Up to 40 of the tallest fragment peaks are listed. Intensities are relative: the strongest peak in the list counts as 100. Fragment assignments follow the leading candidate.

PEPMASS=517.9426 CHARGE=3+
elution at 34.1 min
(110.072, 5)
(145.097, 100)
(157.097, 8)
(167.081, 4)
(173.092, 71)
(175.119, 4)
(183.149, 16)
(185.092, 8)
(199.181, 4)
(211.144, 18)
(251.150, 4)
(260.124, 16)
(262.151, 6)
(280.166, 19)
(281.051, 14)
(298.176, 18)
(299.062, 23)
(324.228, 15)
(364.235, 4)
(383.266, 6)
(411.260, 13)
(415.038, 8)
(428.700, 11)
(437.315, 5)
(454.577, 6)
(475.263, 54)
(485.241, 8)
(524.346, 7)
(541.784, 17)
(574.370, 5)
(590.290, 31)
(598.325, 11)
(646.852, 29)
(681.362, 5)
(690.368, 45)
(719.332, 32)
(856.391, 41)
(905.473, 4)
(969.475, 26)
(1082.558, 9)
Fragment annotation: 110.07 = imm(H), 145.10 = a2, 157.10 = internal SP-CO, 167.08 = internal SP-H2O, 173.09 = b2, 175.12 = y1, 183.15 = internal PI-CO, 185.09 = internal SP, 211.14 = internal PI, 251.15 = internal LH, 260.12 = b3, 262.15 = y2, 280.17 = internal SPI-H2O, 298.18 = internal SPI, 324.23 = internal PII, 364.24 = internal ILH, 411.26 = internal SPII, 428.70 = y7^2+, 437.32 = internal PIIL, 475.26 = y4, 485.24 = y8^2+, 541.78 = y9^2+, 574.37 = internal PIILH, 590.29 = y5, 598.33 = y10^2+, 646.85 = y11^2+, 681.36 = y12-H2O^2+, 690.37 = y12^2+, 719.33 = y6, 856.39 = y7, 969.48 = y8, 1082.56 = y9
Best candidate: TASPIILHEN[Deamidated]NVSR (confidence 98%)
Chemical formula: C66H110N20O23; Calculated mass: 1550.8053 Da; Matched intensity: 90%; From protein: Mediator of RNA polymerase II transcription subunit 1 (MED1, Q15648); Species: Homo sapiens; Neutral mass: 1550.806 Da

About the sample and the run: Biological source: Homo sapiens. Peptides were generated by digestion with trypsin. Peptide fragmentation: HCD.